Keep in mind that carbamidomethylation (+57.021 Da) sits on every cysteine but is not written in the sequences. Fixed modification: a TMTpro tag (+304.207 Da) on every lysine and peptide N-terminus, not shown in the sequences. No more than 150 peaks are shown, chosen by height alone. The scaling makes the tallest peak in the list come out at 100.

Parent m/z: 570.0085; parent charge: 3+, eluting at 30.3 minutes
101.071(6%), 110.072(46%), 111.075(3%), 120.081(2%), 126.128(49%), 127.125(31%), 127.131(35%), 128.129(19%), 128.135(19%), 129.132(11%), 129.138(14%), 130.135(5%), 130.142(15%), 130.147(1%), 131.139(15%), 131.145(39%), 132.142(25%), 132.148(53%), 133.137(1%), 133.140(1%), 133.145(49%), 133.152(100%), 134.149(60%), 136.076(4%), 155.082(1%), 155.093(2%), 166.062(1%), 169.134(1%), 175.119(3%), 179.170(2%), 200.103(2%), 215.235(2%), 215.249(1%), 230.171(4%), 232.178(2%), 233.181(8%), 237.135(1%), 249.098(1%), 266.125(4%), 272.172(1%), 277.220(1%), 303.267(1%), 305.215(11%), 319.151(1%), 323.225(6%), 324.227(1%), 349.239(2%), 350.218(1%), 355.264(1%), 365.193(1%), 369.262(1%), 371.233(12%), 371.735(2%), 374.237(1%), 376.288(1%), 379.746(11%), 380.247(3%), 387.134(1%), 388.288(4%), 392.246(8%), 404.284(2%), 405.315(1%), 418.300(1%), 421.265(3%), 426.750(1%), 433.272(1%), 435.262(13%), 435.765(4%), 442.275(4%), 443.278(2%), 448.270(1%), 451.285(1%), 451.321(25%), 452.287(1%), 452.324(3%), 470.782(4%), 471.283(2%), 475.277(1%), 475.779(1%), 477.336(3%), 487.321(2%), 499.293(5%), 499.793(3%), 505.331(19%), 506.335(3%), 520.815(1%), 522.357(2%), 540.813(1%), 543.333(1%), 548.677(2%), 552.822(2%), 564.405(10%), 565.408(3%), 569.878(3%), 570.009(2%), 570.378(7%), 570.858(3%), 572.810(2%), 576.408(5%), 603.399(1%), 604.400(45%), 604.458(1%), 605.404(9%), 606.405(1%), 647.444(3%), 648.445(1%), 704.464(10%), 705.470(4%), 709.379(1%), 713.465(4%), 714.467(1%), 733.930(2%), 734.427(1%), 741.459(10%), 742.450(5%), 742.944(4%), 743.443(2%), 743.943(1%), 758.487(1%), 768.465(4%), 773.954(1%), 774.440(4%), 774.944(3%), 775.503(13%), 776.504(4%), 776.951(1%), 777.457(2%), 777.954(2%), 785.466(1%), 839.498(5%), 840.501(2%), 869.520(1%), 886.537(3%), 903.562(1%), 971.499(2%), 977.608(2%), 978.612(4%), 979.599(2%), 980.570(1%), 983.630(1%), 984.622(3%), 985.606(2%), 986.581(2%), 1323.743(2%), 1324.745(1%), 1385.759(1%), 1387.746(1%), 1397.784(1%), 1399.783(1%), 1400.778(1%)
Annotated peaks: Q immonium at 101.071 | H immonium at 110.072 | H immonium M+1 at 111.075 | reporter ion at 126.128 | reporter ion at 127.125 | reporter ion at 127.131 | reporter ion at 128.129 | reporter ion at 128.135 | reporter ion at 129.132 | reporter ion at 129.138 | reporter ion at 130.135 | reporter ion at 130.142 | reporter ion at 130.147 | reporter ion at 131.139 | reporter ion at 131.145 | reporter ion at 132.142 | reporter ion at 132.148 | reporter ion at 133.137 | reporter ion at 133.140 | reporter ion at 133.145 | reporter ion at 133.152 | reporter ion at 134.149 | internal-QA at 200.103 | internal-VH at 237.135 | internal-HQ at 266.125 | whole tag at 305.215 | internal-IVH at 350.218 | internal-VHQ at 365.193 | b4^2 at 371.233 | b4^2 M+1 at 371.735 | b1 at 392.246 | b5-NH3^2 at 426.750 | b5^2 at 435.262 | b5^2 M+1 at 435.765 | y1 at 451.321 | y1 M+1 at 452.324 | b6^2 at 470.782 | b6^2 M+1 at 471.283 | a2 at 477.336 | b2-H2O at 487.321 | b7^2 at 499.293 | b7^2 M+1 at 499.793 | b2 at 505.331 | b2 M+1 at 506.335 | precursor-CH4SO^3 at 548.677 | y2 at 564.405 | y2 M+1 at 565.408 | precursor^3 at 570.009 | b8^2 at 572.810 | a3 at 576.408 | b3 at 604.400 | b3 M+1 at 605.404 | b3 M+2 at 606.405 | y3-CH4SO at 647.444 | y3-CH4SO M+1 at 648.445 | y4-CH4SO at 704.464 | y4-CH4SO M+1 at 705.470 | a4 at 713.465 | a4 M+1 at 714.467 | b4 at 741.459 | y4 at 768.465 | y5-CH4SO at 775.503 | y5-CH4SO M+1 at 776.504 | y5 at 839.498 | y5 M+1 at 840.501 | b5 at 869.520 | y6-CH4SO at 903.562
Possible sequences:
1. SIVHQAGM[+15.9949]LK [99%]
Calculated mass: 1706.9999 Da; Mass error: +2.2 ppm; Share of listed intensity explained: 83%; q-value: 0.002; Protein match: Actin-related protein 2/3 complex subunit 2 (ARPC2, O15144); Protein's organism: Homo sapiens; Peptide ends: one end was not made by the enzyme

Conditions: Sample species: Homo sapiens. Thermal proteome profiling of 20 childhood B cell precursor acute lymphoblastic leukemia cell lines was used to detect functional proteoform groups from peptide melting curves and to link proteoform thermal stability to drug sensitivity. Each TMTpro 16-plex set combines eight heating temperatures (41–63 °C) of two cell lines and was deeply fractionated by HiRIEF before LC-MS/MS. Peptides were produced with trypsin as the protease. Fragment spectra were generated by HCD and measured on Q Exactive HF.